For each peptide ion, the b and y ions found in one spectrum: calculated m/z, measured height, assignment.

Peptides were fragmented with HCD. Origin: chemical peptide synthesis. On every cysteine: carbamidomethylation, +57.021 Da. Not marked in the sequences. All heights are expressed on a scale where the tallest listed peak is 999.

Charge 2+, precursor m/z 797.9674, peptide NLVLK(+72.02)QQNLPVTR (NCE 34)
175.119 202 y1
228.134 613 b2
276.167 129 y2
327.203 739 b3
375.235 22 y3
440.287 84 b4
472.288 846 y4
578.328 36 y9++
585.372 169 y5
640.403 58 b5
699.415 220 y6
768.461 17 b6
827.473 412 y7
896.520 15 b7
955.532 816 y8
1123.647 26 b9
1155.648 803 y9
1268.732 999 y10
1367.801 280 y11

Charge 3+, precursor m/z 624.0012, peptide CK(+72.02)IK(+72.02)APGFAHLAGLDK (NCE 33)
147.113 330 y1
262.140 220 y2
375.224 25 y3
377.216 176 y7++
412.735 68 y8++
432.245 188 y4
450.236 29 b7++
486.269 88 y9++
503.282 293 y5
514.780 130 y10++
563.306 999 y11++
598.825 317 y12++
616.366 336 y6
698.883 144 y13++
753.425 306 y7
755.425 105 y14++
824.462 236 y8
971.531 101 y9
1028.552 233 y10
1125.605 810 y11
1196.642 299 y12

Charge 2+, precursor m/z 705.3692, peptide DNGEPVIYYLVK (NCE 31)
147.113 574 y1
230.077 851 b2
246.181 174 y2
287.099 516 b3
416.141 217 b4
497.802 358 y8++
513.194 65 b5
522.329 227 y4
685.392 363 y5
798.476 217 y6
994.597 999 y8
1123.640 154 y9

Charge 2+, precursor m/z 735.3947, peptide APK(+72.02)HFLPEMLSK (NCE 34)
147.113 630 y1
169.097 149 b2
234.145 738 y2
347.229 278 y3
369.213 819 b3
478.269 354 y4
482.762 74 y8++
496.764 113 b8++
506.272 190 b4
551.292 87 y9++
607.312 61 y5
653.341 322 b5
699.876 268 y11++
704.365 999 y6
766.425 712 b6
817.449 383 y7
964.517 445 y8
992.520 260 b8
1101.576 503 y9
1123.560 238 b9
1236.645 77 b10
1301.692 148 y10

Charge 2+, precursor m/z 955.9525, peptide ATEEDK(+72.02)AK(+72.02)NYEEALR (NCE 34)
173.092 111 b2
175.119 634 y1
288.203 198 y2
302.135 74 b3
359.240 323 y3
431.177 65 b4
488.283 268 y4
617.325 294 y5
746.320 71 b6
780.389 348 y6
894.432 805 y7
1094.548 899 y8
1165.585 999 y9
1365.701 389 y10
1480.728 314 y11
1609.770 107 y12

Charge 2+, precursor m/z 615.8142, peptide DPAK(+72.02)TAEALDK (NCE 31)
147.113 856 y1
213.087 484 b2
262.140 233 y2
284.124 308 b3
288.155 76 y5++
375.224 192 y3
446.261 304 y4
484.240 355 b4
485.248 39 b9++
542.761 79 b10++
585.288 130 b5
646.341 290 y6
747.388 999 y7
785.368 34 b7
856.405 115 b8
947.504 129 y8
969.489 145 b9
1018.542 340 y9

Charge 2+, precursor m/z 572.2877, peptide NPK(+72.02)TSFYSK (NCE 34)
147.113 421 y1
212.103 41 b2
234.145 626 y2
397.208 316 y3
412.219 134 b3
515.266 931 y8++
544.277 151 y4
631.309 402 y5
732.356 999 y6
932.472 368 y7
1029.525 93 y8

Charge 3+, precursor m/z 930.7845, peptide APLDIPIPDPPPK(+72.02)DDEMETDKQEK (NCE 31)
147.113 112 y1
169.097 161 b2
266.658 6 y4++
282.181 75 b3
397.208 751 b4
404.214 24 y3
510.292 265 b5
532.309 44 y4
569.258 21 y9++
607.345 56 b6
647.336 28 y5
712.395 53 b13++
720.429 134 b7
748.384 10 y6
832.870 27 y13++
881.396 205 y14++
929.922 999 y15++
957.464 9 b17++
1008.467 34 y8
1029.562 7 b10
1035.962 116 y17++
1072.509 24 b19++
1092.504 43 y18++
1137.509 14 y9
1141.031 80 y19++
1252.536 27 y10
1367.563 10 y11
1653.837 3 b15
1761.785 23 y14
1858.838 28 y15

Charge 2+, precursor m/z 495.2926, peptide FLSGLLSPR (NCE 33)
175.119 60 y1
261.160 91 b2
272.172 40 y2
348.192 11 b3
359.204 95 y3
405.213 12 b4
472.288 148 y4
585.372 46 y5
642.393 167 y6
729.425 999 y7
842.509 70 y8

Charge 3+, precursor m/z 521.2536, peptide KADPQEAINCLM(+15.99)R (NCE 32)
175.119 999 y1
200.139 227 b2
270.642 118 b5++
315.166 497 b3
322.154 173 y2
335.164 118 b6++
370.682 45 b7++
411.702 35 y6++
412.219 277 b4
427.224 76 b8++
435.238 318 y3
511.742 63 y8++
540.278 529 b5
669.320 421 b6
740.357 926 b7
853.441 100 b8
893.433 12 y7
967.484 58 b9

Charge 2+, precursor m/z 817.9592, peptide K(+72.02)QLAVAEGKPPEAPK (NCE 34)
147.113 110 y1
244.166 208 y2
315.203 95 y3
329.182 650 b2
442.266 487 b3
513.303 200 b4
638.351 999 y6
823.467 297 y8
952.510 166 y9
1023.547 502 y10
1122.615 284 y11
1193.652 293 y12
1306.737 217 y13

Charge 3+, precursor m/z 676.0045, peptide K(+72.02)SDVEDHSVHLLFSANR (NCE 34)
175.119 413 y1
288.155 255 b2
289.162 58 y2
360.199 54 y3
403.182 439 b3
442.193 54 b7++
447.231 364 y4
479.267 189 y8++
485.709 49 b8++
502.251 59 b4
528.801 36 y9++
572.317 44 y10++
594.299 795 y5
603.773 399 b10++
631.293 29 b5
640.847 434 y11++
660.315 104 b11++
698.360 223 y12++
707.383 999 y6
716.857 55 b12++
746.320 53 b6
762.881 202 y13++
812.416 262 y14++
820.468 727 y7
869.929 567 y15++
883.379 62 b7
913.445 768 y16++
957.526 876 y8
970.411 59 b8
1056.595 336 y9
1069.480 244 b9
1143.627 433 y10
1206.539 48 b10
1280.686 89 y11
1395.713 63 y12
1524.755 24 y13